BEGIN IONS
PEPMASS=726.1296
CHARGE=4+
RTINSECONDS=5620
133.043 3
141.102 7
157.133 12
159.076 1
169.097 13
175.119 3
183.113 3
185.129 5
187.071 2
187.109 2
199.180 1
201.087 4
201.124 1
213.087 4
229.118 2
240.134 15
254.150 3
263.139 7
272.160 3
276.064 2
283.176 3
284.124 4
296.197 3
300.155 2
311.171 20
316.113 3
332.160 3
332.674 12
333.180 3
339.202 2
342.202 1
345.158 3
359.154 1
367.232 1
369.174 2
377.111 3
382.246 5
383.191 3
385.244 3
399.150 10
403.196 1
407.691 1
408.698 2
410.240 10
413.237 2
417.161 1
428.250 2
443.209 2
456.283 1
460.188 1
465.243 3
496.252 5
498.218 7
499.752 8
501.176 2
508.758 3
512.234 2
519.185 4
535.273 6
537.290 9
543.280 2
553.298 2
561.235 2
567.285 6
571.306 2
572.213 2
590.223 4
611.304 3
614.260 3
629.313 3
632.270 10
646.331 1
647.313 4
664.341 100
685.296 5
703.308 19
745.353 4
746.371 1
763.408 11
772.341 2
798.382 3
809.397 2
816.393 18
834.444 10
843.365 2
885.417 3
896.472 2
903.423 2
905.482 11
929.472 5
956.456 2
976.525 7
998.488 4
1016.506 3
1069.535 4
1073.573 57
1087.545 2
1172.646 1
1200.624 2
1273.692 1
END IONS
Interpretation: AIC[+57.0215]DTAAILSAIIDAETVPAAAVPAYASR - confident, 99%
PTMs: carbamidomethylation on C3
Molecular formula: C127H209N33O42S
Error: -2.1 ppm
Explained intensity: 78%
Bond coverage: 22 of 28
Protein's organism: Mycobacterium tuberculosis
Residues whose order the peaks leave open: A1-I2, I13-E16, Y26-S28
Interpreted peaks:
- 133.043: C(cam) immonium
- 141.102: int PA-CO
- 157.133: a2
- 159.076: int SA
- 169.097: int PA
- 175.119: y1
- 183.113: int LS-H2O
- 185.129: b2
- 187.071: int DA
- 201.087: int AE
- 201.124: int LS
- 229.118: int ID
- 240.134: int PAA
- 254.150: int LSA-H2O
- 272.160: int LSA
- 276.064: int C[+57.0215]D
- 300.155: int IDA
- 311.171: int PAAA
- 316.113: int DAE
- 332.160: int PAY
- 332.674: y6++
- 333.180: y6++ M+1
- 339.202: int VPAA
- 342.202: int IID
- 345.158: b3
- 359.154: int DTAA
- 377.111: int C[+57.0215]DT
- 385.244: int AILS
- 403.196: int PAYA
- 410.240: int PAAAV
- 413.237: int AIID
- 417.161: int DAET
- 460.188: b4
- 496.252: y4
- 537.290: y11++
- 561.235: b5
- 567.285: y5
- 614.260: b6-H2O
- 632.270: b6
- 646.331: y6-H2O
- 647.313: y6-NH3
- 664.341: y6
- 685.296: b7-H2O
- 703.308: b7
- 763.408: y7
- 798.382: b8-H2O
- 816.393: b8
- 834.444: y8
- 905.482: y9
- 929.472: b9
- 976.525: y10
- 998.488: b10-H2O
- 1016.506: b10
- 1069.535: b11-H2O
- 1073.573: y11
- 1087.545: b11
- 1172.646: y12
- 1200.624: b12
- 1273.692: y13

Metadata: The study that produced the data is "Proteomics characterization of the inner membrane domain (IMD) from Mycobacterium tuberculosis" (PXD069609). The sample is from Mycobacterium tuberculosis TBR27. Sample conditions: material: inner membrane domain fraction; medium: Middlebrook 7H9 with OADC. The peptides come from proteins digested with trypsin. Instrument = Q Exactive.